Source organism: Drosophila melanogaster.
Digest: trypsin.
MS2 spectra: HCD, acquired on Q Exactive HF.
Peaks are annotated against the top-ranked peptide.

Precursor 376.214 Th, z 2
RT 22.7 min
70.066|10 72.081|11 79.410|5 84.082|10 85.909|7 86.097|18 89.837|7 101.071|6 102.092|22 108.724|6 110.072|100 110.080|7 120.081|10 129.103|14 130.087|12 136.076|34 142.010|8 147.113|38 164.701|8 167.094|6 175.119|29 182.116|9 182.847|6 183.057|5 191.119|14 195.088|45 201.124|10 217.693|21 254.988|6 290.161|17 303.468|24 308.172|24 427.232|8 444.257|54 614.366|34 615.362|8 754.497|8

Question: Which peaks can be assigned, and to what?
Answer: 175.12 = y1+ +R, 444.26 = y4+ +PTA, 614.37 = y6+ +GI, 195.09 = b2+ +HG, 308.17 = b3+ +I, 427.23 = y4-NH3+, 290.16 = b3-H2O+, 167.09 = a2+, 70.07 = imm. P, 86.10 = imm. L/I, 110.07 = imm. H

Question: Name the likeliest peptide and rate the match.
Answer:
* HGIPTAR	90%